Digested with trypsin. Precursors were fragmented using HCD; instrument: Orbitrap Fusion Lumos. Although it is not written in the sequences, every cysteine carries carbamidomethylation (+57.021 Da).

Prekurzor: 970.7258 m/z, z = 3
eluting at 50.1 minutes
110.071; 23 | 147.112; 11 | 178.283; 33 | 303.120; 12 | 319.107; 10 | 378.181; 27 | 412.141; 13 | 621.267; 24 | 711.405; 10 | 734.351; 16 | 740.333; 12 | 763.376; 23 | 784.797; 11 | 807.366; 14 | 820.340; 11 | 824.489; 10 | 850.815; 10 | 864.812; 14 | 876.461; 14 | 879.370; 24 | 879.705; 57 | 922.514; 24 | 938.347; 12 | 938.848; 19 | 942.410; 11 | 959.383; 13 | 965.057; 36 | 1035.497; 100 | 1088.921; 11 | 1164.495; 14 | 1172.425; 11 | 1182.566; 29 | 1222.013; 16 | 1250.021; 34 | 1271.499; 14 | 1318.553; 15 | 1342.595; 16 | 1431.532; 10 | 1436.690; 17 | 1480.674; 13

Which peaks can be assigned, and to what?
imm. H at 110.071, y1 at 147.112, y3 at 378.181, b3 at 412.141, y6 at 621.267, y7 at 734.351, y13++ at 740.333, b14++ at 784.797, y14++ at 820.340, b15++ at 864.812, y24+++ at 879.370, y24+++ isotope at 879.705, b16++ at 938.347, b16++ isotope at 938.848, prec-NH3+++ at 965.057, y10 at 1035.497, b19++ at 1088.921, y21++ at 1164.495, b11 at 1172.425, y11 at 1182.566, y23++ at 1250.021, b12 at 1271.499, y24++ at 1318.553, y12 at 1342.595, b13 at 1431.532

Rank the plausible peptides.
NCHGNGECVSGVCHCFPGFLGADCAK - 99%